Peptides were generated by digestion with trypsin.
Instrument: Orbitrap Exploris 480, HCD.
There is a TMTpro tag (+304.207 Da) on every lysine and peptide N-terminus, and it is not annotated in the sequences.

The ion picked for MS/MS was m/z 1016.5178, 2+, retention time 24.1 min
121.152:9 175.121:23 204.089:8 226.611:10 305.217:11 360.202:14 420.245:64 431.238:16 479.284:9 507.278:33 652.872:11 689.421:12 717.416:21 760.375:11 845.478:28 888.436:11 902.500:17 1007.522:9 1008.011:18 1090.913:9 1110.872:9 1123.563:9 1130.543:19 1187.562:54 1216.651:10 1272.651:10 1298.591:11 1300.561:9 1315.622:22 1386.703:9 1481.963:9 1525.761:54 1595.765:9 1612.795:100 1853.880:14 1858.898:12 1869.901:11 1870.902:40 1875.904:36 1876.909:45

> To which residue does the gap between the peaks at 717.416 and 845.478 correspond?
The spacing of 128.062 matches glutamine (Q), whose residue mass is 128.059.

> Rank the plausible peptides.
DSPLQGGGQQNSQAGQR
Posterior probability: 0.99

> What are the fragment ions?
175.12 [y1], 305.22 [intact tag], 360.20 [y3], 420.25 [b1], 431.24 [y4], 479.28 [a2], 507.28 [b2], 689.42 [a4], 717.42 [b4], 760.38 [y7], 845.48 [b5], 888.44 [y8], 902.50 [b6], 1007.52 [parent-H2O^2], 1008.01 [parent-NH3^2], 1130.54 [y11], 1187.56 [y12], 1272.65 [b10], 1298.59 [y13-NH3], 1315.62 [y13], 1386.70 [b11], 1525.76 [y15], 1595.77 [y16-NH3], 1612.80 [y16]